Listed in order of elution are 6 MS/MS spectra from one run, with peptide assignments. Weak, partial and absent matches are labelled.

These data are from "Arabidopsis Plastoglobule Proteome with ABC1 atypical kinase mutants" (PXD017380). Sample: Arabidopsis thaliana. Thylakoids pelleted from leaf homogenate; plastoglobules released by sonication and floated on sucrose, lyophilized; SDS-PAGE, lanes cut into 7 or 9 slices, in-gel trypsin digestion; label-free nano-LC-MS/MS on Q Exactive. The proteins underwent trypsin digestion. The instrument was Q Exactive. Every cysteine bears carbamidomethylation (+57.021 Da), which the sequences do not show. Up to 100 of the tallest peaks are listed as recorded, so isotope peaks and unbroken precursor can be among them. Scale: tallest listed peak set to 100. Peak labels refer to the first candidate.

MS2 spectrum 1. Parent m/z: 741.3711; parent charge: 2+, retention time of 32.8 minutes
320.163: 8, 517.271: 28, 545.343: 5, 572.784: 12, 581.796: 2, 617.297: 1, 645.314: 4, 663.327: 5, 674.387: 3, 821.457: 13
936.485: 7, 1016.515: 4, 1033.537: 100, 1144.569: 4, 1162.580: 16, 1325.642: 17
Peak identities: 545.343: y4; 674.387: y5 +E; 821.457: y6 +F; 936.485: y7 +D; 1033.537: y8 +P; 517.271: y8++; 1162.580: y9 +E; 581.796: y9++; 1325.642: y10 +Y; 663.327: y10++; 320.163: b3 +GVY; 1016.515: y8-NH3; 1144.569: y9-H2O; 572.784: y9-H2O++; 645.314: b11-H2O++; 617.297: PDFEK internal
Leading candidate: GVYEPDFEKLER, probability 99%
Elemental formula: C67H100N16O22; Neutral mass: 1480.728 Da

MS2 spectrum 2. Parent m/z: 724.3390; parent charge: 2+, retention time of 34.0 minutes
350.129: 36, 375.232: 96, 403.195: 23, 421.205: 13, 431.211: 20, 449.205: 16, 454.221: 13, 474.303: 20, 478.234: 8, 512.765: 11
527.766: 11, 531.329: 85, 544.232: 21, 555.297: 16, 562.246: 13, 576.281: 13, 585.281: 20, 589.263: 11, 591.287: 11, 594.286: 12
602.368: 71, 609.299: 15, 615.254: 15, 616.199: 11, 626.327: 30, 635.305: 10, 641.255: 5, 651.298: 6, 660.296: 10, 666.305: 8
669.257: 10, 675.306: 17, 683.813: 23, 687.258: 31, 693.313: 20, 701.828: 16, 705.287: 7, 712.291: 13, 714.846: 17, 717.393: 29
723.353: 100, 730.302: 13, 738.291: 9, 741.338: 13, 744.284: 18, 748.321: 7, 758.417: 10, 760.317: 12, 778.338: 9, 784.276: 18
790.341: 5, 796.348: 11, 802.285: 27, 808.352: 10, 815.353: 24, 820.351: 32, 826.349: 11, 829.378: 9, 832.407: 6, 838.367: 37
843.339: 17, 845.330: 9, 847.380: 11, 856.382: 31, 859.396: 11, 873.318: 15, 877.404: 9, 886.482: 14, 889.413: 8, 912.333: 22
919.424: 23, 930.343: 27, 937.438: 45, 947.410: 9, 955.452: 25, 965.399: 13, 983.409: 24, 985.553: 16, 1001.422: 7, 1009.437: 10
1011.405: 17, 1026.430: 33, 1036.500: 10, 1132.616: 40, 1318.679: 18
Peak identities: 375.232: y3 +LSR; 474.303: y4 +V; 531.329: y5 +G; 602.368: y6 +A; 717.393: y7 +D; 856.382: y8 +D(al); 955.452: y9 +V; 478.234: y9++; 527.766: y10++ +V; 609.299: y11++ +Y; 838.367: y8-H2O; 937.438: y9-H2O; 1036.500: y10-H2O; 651.298: y12-NH3++
Leading candidate: ETYVVDDAGVLSR plus an aluminium ion in place of three protons (+23.958 Da), site not determined, probability 90%
Neutral mass: 1446.663 Da

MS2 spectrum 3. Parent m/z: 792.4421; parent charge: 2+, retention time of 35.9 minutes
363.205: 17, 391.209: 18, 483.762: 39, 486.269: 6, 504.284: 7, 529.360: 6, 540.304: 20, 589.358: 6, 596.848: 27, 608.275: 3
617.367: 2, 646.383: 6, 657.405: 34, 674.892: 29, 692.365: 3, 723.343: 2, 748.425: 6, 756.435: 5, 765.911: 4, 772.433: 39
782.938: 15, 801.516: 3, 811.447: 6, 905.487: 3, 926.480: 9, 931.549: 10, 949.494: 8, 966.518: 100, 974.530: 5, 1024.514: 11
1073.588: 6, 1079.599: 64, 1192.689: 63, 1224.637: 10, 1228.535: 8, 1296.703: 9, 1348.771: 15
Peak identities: -
Leading candidate: none found
Neutral mass: 1582.870 Da

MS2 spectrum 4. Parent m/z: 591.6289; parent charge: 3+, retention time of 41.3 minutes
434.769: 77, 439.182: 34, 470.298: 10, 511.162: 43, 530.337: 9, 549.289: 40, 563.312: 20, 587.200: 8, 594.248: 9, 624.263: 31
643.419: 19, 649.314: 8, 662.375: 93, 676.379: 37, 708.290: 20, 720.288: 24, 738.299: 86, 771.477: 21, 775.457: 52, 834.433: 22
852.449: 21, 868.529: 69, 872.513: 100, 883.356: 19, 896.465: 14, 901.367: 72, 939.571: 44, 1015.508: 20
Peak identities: 563.312: y5; 662.375: y6 +V; 775.457: y7 +L; 872.513: y8 +P; 624.263: b7; 738.299: b8 +N; 901.367: b9 +Y; 720.288: b8-H2O; 883.356: b9-H2O
Leading candidate: SGGLGDLNYPLVSDITK, carrying an aluminium ion in place of three protons (+23.958 Da) at an undetermined site, probability 40%
Neutral mass: 1771.865 Da

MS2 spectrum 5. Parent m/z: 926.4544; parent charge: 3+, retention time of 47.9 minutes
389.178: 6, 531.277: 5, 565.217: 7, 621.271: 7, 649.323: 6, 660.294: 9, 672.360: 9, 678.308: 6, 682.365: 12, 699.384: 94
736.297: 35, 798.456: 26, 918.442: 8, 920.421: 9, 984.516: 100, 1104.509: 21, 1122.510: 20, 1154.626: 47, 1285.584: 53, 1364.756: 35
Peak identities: 699.384: y6; 798.456: y7 +V; 984.516: y9 +GE; 1154.626: y11 +GL; 1364.756: y13 +PL; 678.308: b7; 682.365: y6-NH3; 660.294: b7-H2O; 621.271: PGDFGF internal
Leading candidate: AYLDGSAPGDFGFDPLGLGEVPANLER, probability 60%
Neutral mass: 2776.341 Da

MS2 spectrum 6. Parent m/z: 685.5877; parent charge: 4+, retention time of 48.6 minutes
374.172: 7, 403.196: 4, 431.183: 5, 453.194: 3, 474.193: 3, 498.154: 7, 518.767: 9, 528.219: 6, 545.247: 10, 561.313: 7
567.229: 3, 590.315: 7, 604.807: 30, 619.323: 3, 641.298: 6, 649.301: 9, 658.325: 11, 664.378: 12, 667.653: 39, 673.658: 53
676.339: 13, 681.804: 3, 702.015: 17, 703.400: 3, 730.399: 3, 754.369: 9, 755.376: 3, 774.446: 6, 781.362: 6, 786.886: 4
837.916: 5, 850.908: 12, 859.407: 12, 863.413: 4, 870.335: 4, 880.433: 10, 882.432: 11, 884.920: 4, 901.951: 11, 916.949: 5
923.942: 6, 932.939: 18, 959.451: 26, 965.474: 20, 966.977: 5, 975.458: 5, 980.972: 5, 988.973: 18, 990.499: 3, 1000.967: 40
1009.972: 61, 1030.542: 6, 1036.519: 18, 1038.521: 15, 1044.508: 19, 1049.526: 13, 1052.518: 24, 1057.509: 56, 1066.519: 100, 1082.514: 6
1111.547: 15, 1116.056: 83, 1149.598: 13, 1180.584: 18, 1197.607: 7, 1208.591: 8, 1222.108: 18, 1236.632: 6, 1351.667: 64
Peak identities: 545.247: b5; 658.325: b6 +L; 1036.519: b9 +LQH; 518.767: b9++; 1149.598: b10 +L; 1236.632: b11 +S; 1351.667: b12 +D; 676.339: b12++; 959.451: b16++; 1009.972: b17++ +T; 673.658: b17+++; 1066.519: b18++ +I; 1116.056: b19++ +V; 528.219: b5-NH3; 641.298: b6-NH3; 754.369: b7-NH3; 882.432: b8-NH3; 1000.967: b17-H2O++; 1057.509: b18-H2O++; 1222.108: b21-NH3++; 374.172: PFE internal; 567.229: PW(diox)HN internal; 781.362: PW(diox)HNTI internal; 755.376: b7-NH3 isotope
Leading candidate: GPFENLLQHLSDPW(diox)HNTIVQTFN, probability 35%
Neutral mass: 2738.322 Da